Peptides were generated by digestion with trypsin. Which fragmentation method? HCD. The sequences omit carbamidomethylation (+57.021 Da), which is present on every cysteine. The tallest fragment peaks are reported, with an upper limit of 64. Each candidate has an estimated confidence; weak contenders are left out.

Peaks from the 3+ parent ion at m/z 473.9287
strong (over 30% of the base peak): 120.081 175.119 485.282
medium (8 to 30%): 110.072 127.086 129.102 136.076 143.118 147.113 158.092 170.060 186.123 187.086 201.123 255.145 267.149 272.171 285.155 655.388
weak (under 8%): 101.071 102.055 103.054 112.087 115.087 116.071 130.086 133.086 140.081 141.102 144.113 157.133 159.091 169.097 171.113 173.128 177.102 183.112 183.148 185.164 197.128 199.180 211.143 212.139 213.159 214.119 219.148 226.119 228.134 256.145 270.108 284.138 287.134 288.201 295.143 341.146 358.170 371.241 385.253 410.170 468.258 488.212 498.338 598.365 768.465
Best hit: FFDK[Carbamyl]AIGINVPR
Posterior probability: 90%
Molecular formula: C66H102N18O17 | Calculated monoisotopic mass: 1418.7670 Da | Precursor error: -1.9 ppm | Backbone bonds with an ion: 9 of 11 | Precursor neutral mass: 1418.764 Da | Residues whose order the peaks leave open: K4-A5
Annotated peaks:
112.09  imm R-NH3
120.08  imm F
143.12  int IG-CO
158.09  y1-NH3
171.11  int IG
175.12  y1
186.12  y3^2+
197.13  int VP
214.12  int NV
228.13  int IN
255.15  y2-NH3
267.15  a2
272.17  y2
285.16  int GIN
287.13  int DK[Carbamyl]
295.14  b2
358.17  int DK[Carbamyl]A
371.24  y3
410.17  b3
485.28  y4
598.37  y5
655.39  y6
768.47  y7